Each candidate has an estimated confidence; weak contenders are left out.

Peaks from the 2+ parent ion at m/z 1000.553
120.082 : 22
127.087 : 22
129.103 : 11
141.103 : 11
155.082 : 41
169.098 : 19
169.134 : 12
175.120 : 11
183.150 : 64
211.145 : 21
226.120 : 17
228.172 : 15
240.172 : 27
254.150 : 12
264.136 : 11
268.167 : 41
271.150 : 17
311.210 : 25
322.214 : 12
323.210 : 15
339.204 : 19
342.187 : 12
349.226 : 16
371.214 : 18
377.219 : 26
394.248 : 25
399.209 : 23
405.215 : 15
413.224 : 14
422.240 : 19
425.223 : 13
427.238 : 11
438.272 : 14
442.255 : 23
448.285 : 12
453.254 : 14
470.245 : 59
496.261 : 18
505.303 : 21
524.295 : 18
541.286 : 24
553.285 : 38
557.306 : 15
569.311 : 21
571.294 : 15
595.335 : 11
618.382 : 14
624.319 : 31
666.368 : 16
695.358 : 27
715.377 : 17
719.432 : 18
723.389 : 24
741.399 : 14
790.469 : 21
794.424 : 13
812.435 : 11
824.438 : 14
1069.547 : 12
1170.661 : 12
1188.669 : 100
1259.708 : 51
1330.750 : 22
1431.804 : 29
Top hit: GPIMAVTAAPAMVATLGTVTK
Est. probability: 99%
Modified residues: none
Chemical formula: C88H154N22O26S2
Intensity explained: 55%
Backbone bonds with an ion: 12 of 20
Protein match: Serine/threonine-protein phosphatase 6 regulatory subunit 2 (PPP6R2, O75170)
Protein positions: 929-949
Organism: Homo sapiens
Measured neutral mass: 1999.091 Da
Order not shown by the fragments: G1-P2, P10-V13, G17-K21
Explained peaks: 127.087 (a2), 129.103 (y1-H2O), 141.103 (internal AP-CO), 155.082 (b2), 169.098 (internal AP), 183.150 (internal PI-CO), 211.145 (internal PI), 240.172 (a3), 268.167 (b3), 342.187 (internal PIM), 371.214 (a4), 399.209 (b4), 413.224 (internal PIMA), 470.245 (b5), 505.303 (y5), 569.311 (b6), 571.294 (internal PAMVAT), 618.382 (y6), 719.432 (y7), 723.389 (b8-H2O), 741.399 (b8), 790.469 (y8), 794.424 (b9-H2O), 812.435 (b9), 1170.661 (y12-H2O), 1188.669 (y12), 1259.708 (y13), 1330.750 (y14), 1431.804 (y15)

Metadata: Species sampled: Homo sapiens. Method used for fragmentation: HCD.